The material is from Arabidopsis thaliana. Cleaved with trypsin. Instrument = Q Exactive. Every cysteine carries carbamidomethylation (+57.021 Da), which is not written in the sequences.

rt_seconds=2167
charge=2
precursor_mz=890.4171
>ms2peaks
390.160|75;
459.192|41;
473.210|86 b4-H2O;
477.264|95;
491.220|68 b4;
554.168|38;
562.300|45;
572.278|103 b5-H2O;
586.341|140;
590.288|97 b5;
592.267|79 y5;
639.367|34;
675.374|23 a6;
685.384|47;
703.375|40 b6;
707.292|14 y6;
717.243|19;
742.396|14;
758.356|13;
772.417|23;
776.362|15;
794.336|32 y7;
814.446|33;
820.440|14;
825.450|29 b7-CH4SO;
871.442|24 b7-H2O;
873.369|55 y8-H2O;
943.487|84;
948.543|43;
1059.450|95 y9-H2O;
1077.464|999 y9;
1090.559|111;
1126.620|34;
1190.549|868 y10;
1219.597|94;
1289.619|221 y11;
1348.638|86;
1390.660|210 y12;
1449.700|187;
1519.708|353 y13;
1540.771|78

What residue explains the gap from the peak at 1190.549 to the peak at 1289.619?
The residue mass of valine (V) is 99.068, which matches the gap of 99.070.

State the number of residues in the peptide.
Number of residues: 15.

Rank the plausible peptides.
LM[Oxidation]ETVIWPSDDTNSR - almost certain, 99%

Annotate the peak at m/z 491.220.
Ion b4 is the peak at m/z 491.220: the first 4 residues (LMET), charge 1+.

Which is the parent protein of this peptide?
Chaperonin-like RbcX protein 2, chloroplastic (RBCX2, Q8L9X2), residues 189 to 203 (not unique: other genes encoding it, 2).

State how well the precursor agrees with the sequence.
Error +2.9 ppm vs. calculated m/z 890.4145.